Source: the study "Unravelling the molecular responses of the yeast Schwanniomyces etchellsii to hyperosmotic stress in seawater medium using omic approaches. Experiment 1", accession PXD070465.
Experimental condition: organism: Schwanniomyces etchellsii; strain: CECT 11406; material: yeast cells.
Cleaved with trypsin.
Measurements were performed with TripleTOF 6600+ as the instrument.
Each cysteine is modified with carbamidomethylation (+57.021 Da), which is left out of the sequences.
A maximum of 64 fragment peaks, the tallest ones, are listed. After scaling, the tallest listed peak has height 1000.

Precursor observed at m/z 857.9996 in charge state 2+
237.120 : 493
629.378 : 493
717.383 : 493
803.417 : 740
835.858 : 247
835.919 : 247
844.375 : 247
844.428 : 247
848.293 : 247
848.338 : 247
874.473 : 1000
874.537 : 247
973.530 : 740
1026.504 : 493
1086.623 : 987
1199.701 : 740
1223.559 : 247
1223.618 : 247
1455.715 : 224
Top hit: ISTTLLLVAVNNIMGR
Match confidence: 0.90
Not ruled out: none in contention
Matched intensity: 54% | Bond coverage: 5 of 15 | Order not fixed by the main ion series: I1-L5, V10-R16
Ions assigned:
mz,ion
629.378,b6
803.417,y7
874.473,y8
973.530,y9
1086.623,y10
1199.701,y11